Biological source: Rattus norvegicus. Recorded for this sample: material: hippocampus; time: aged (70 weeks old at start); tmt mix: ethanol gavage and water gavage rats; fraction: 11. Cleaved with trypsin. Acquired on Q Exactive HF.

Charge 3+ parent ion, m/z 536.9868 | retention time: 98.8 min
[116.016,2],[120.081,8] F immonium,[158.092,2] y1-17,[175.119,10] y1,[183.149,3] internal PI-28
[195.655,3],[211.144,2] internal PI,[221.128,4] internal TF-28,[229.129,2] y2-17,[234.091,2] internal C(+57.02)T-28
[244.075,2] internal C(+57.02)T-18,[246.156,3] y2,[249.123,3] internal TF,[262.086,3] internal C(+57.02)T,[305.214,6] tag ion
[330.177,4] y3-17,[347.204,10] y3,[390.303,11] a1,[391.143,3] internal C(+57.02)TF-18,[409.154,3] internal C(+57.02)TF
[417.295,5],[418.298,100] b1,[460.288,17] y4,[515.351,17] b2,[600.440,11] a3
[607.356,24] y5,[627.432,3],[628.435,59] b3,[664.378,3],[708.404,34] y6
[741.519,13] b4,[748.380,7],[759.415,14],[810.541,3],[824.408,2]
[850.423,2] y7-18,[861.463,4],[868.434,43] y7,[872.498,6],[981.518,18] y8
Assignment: (+304.21)-IPILC(+57.02)TFLTAR
Certainty: almost certain, 99%
Could also be: none in contention
PTMs: a TMTpro tag on the N-terminus and carbamidomethylation on C5; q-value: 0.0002; Precursor neutral mass: 1607.939 Da; Order not shown by the fragments: none